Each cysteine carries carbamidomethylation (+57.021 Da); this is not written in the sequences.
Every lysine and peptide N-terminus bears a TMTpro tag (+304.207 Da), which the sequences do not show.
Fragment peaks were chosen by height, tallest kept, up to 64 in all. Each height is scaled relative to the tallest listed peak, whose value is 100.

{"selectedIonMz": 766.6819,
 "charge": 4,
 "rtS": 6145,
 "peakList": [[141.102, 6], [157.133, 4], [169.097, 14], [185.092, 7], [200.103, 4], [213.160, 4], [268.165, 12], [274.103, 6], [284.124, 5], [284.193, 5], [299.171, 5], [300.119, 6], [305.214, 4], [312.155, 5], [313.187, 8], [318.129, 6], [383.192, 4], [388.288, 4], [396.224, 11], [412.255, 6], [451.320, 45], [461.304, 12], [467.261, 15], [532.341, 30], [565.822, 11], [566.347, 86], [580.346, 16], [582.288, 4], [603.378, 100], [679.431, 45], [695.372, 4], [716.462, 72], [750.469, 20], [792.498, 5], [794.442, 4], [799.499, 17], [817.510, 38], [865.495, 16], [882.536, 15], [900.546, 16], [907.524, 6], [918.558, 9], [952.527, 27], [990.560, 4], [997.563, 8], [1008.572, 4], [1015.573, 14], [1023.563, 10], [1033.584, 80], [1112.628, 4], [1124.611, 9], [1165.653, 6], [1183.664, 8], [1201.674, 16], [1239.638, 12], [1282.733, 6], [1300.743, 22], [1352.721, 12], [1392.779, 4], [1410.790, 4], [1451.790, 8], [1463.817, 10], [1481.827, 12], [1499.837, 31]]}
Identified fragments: 141.102 -> PA-CO internal, 169.097 -> PA internal, 200.103 -> QA internal, 213.160 -> IV internal, 268.165 -> PAV internal, 274.103 -> ASD internal, 284.124 -> DPA internal, 299.171 -> AVQ internal, 300.119 -> TTD-H2O internal, 305.214 -> tag ion, 313.187 -> QAI internal, 318.129 -> TTD internal, 383.192 -> DPAV internal, 396.224 -> PAVQ internal, 412.255 -> VQAI internal, 451.320 -> y(1), 461.304 -> b(2), 467.261 -> PAVQA internal, 532.341 -> b(3), 566.347 -> y(2), 580.346 -> PAVQAI internal, 603.378 -> b(4), 679.431 -> y(3), 716.462 -> b(5), 750.469 -> y(4), 799.499 -> b(6)-H2O, 817.510 -> b(6), 865.495 -> y(5), 900.546 -> b(7)-H2O, 918.558 -> b(7), 952.527 -> y(6), 1015.573 -> b(8)-H2O, 1023.563 -> y(7), 1033.584 -> b(8), 1112.628 -> b(9)-H2O, 1124.611 -> y(8), 1183.664 -> b(10)-H2O, 1201.674 -> b(10), 1239.638 -> y(9), 1282.733 -> b(11)-H2O, 1300.743 -> b(11), 1352.721 -> y(10), 1410.790 -> b(12)-H2O, 1451.790 -> y(11), 1481.827 -> b(13)-H2O, 1499.837 -> b(13)
Peptide: GVAALTTDPAVQAIVLDTASDALDK
ID confidence: 0.99
Competing matches: none close
Elemental formula: C122[13C]14H229N29[15N]4O45
Calculated mass: 3062.6996 Da
Matched intensity: 89%
Bonds covered: 21 of 24

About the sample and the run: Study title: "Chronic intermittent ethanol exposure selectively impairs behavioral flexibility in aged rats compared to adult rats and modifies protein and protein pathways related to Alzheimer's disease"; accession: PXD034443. This one is from Rattus norvegicus. Digestion was done with trypsin. The experiment used Q Exactive HF as its mass spectrometer.